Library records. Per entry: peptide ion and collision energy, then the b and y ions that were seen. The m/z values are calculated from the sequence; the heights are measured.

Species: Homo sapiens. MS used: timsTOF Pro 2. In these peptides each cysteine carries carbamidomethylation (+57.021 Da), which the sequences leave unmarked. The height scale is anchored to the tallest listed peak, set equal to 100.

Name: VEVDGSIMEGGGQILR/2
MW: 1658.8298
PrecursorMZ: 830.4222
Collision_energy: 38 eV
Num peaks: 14
443.21 57 b4
500.24 75 b5
529.35 82 y4
586.37 47 y5
587.27 100 b6
643.39 48 y6
700.35 58 b7
700.41 77 y7
829.45 55 y8
831.39 55 b8
960.43 25 b9
960.49 61 y9
1073.58 71 y10
1332.66 44 y13

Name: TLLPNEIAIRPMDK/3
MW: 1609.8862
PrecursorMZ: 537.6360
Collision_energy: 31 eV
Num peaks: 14
215.14 35 b2
472.27 37 y8^2
490.23 58 y4
536.79 53 y9^2
593.82 32 y10^2
642.34 100 y11^2
646.33 22 y5
668.36 18 b6
698.88 52 y12^2
759.42 25 y6
830.46 33 y7
943.54 19 y8
1072.58 23 y9
1186.62 28 y10

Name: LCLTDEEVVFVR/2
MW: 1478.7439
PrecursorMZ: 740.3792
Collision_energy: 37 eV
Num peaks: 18
274.12 58 b2
274.19 80 y2
387.21 56 b3
421.26 100 y3
488.25 51 b4
520.32 57 y4
603.28 77 b5
619.39 48 y5
732.32 41 b6
748.44 73 y6
861.37 36 b7
877.48 16 y7
960.43 30 b8
992.50 39 y8
1059.50 35 b9
1093.55 65 y9
1206.64 21 y10
1366.67 23 y11

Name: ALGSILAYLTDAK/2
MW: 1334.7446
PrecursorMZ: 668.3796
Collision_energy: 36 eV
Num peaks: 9
218.15 70 y2
329.18 93 b4
434.22 74 y4
710.37 100 y6
781.41 84 y7
894.49 63 y8
1007.58 54 y9
1094.61 70 y10
1151.63 41 y11

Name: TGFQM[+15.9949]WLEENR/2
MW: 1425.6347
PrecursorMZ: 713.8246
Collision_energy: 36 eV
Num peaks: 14
289.16 18 y2
306.14 36 b3
418.20 38 y3
434.20 40 b4
547.25 75 y4
581.24 21 b5
660.33 100 y5
767.32 26 b6
846.41 76 y6
880.40 19 b7
993.45 22 y7
1121.50 19 y8
1138.49 6 b9
1252.53 17 b10

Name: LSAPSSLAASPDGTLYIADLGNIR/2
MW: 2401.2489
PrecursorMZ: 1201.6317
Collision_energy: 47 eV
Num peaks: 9
543.28 54 b6
687.38 86 y6
727.40 84 b8
758.42 47 y7
798.44 100 b9
885.47 55 b10
1034.56 39 y9
1097.55 53 b12
1517.80 77 y14

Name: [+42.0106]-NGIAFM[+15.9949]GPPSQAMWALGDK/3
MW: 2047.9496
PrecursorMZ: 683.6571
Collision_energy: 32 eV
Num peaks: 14
319.16 40 y3
410.70 62 y7^2
432.25 56 y4
446.22 61 y8^2
503.28 75 y5
510.25 63 y9^2
553.77 63 y10^2
602.29 39 y11^2
679.33 96 y13^2
689.36 100 y6
820.40 98 y7
891.44 15 y8
1019.50 25 y9
1106.53 57 y10

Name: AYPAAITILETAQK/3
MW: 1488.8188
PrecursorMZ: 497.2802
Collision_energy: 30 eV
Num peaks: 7
447.26 25 y4
474.23 100 b5
576.30 67 y5
689.38 65 y6
802.47 78 y7
903.51 61 y8
1158.67 57 y11